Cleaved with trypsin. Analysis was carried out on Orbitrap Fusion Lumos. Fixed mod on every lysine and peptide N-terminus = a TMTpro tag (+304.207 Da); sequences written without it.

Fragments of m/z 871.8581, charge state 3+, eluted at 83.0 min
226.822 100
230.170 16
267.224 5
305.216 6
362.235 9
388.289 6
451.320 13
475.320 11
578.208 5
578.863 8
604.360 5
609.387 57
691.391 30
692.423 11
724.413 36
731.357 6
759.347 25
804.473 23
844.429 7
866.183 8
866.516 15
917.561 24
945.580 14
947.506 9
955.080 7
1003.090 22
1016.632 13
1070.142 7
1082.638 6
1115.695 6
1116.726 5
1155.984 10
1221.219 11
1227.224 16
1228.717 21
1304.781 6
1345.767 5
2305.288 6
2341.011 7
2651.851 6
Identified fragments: 451.320 -> y1 +K, 609.387 -> y3 +GT, 724.413 -> y4 +D, 578.863 -> y5^2 +K, 692.423 -> y7^2 +NL, 362.235 -> b1 +G, 475.320 -> b2 +I, 691.391 -> b4 +TD, 804.473 -> b5 +I, 917.561 -> b6 +L, 1016.632 -> b7 +V, 1115.695 -> b8 +V, 945.580 -> b12^2, 1003.090 -> b13^2 +D, 866.183 -> parent-17^3, 866.516 -> parent-17^3+i
Peptide matches:
- GITDILVVDNLKDGTK (0.99)
Molecular formula: C98[13C]21H204N22[15N]6O35 | Mass error: -1.8 ppm | Bond coverage: 12 of 15 | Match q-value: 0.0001 | Observed mass: 2612.552 Da | Order taken from the database: T3-D4, N10-L11, G14-T15